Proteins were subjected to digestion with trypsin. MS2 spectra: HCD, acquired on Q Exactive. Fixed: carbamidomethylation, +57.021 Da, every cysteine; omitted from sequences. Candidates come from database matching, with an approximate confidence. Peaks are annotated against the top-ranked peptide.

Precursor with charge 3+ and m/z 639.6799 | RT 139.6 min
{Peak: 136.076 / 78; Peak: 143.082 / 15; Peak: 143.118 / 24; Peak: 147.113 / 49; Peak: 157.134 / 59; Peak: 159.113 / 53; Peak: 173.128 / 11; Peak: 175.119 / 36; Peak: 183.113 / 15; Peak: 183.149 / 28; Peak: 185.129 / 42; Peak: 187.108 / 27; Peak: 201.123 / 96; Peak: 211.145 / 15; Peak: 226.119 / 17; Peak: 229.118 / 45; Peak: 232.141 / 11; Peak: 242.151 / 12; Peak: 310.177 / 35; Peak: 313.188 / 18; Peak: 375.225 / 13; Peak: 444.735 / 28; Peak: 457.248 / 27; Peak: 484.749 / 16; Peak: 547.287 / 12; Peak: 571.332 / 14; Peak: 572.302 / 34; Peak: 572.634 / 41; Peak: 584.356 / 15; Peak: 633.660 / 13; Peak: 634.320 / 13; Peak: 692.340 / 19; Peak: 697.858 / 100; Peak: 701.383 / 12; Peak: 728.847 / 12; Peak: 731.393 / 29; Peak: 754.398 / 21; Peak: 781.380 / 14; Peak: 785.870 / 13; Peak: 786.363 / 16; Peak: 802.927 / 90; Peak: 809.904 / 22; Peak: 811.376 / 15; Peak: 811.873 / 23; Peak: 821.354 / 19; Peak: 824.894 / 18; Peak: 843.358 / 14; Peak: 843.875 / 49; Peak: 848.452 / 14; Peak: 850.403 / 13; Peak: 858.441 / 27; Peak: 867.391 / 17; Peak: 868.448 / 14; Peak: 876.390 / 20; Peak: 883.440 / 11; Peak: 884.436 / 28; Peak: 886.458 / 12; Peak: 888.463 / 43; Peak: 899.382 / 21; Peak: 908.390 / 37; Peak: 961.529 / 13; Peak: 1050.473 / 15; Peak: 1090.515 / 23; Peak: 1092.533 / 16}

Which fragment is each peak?
147.113 (y1), 157.134 (a2), 185.129 (b2), 242.151 (internal GLA), 313.188 (b3), 375.225 (y3), 697.858 (y12^2), 731.393 (y7), 754.398 (y13^2), 802.927 (y14^2), 858.441 (y15-17^2), 868.448 (y8)

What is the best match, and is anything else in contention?
ALQPLPDKWHGLADVEK 0.99

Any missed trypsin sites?
Missed cleavage count: 1; located after K8.

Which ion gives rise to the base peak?
m/z 697.858: y12^2, the last 12 residues (PDKWHGLADVEK), charge 2+.

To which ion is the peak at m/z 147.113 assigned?
At m/z 147.113: y1, corresponding to the last residue (K), charge 1+.

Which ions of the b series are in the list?
b2 and b3.